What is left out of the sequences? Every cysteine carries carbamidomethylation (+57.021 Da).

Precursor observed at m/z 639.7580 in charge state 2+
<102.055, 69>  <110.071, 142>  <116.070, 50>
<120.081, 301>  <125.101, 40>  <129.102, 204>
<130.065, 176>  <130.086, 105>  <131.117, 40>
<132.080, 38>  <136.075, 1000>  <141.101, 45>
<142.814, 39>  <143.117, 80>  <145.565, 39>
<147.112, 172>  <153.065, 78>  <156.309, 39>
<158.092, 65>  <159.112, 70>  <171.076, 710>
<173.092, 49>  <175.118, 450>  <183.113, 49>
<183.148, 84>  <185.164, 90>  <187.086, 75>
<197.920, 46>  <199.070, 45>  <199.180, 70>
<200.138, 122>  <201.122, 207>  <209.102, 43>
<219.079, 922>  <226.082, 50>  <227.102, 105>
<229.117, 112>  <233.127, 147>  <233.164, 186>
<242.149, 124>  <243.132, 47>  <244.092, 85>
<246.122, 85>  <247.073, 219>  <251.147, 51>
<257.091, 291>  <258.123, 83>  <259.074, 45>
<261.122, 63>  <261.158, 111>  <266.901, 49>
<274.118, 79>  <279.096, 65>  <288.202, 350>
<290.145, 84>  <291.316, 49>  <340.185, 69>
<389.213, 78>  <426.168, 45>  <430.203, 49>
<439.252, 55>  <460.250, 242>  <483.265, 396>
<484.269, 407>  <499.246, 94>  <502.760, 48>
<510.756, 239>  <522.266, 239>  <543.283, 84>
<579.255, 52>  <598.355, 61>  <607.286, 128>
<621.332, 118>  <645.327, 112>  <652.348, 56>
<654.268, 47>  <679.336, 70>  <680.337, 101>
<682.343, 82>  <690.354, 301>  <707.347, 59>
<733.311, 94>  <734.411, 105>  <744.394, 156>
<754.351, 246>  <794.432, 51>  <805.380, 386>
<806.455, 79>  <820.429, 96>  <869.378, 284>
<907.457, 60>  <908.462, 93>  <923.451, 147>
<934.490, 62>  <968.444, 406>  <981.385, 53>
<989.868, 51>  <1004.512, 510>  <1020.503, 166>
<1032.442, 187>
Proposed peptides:
1. DMYDFM[Oxidation]AVDR, 0.99
Mods: oxidation on M6
Mass error: -3.3 ppm
Bonds covered: 8 of 9
Observed mass: 1277.501 Da
Stretches of unproven order: D1-M2
Peak identities: Y immonium (136.075); a2 (219.079); y1 (175.118); y8-CH4SO (968.444); y7-CH4SO (805.380); y6-CH4SO (690.354); F immonium (120.081); y7 (869.378); y6 (754.351); y4 (460.250); b2 (247.073); y8 (1032.442); y5 (607.286); y2 (290.145); y5-CH4SO (543.283); y3 (389.213); y1-NH3 (158.092)

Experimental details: Experimental condition: organism: Arabidopsis thaliana; strain: Col-0; material: purified chloroplasts from rosette leaves; time: about 9 weeks after sowing; medium: potting mix, short day (10 h light); extract: PreOmics iST lysis, S-trap tryptic digest. The digesting enzyme was trypsin. MS2 spectra: HCD, acquired on Q Exactive HF.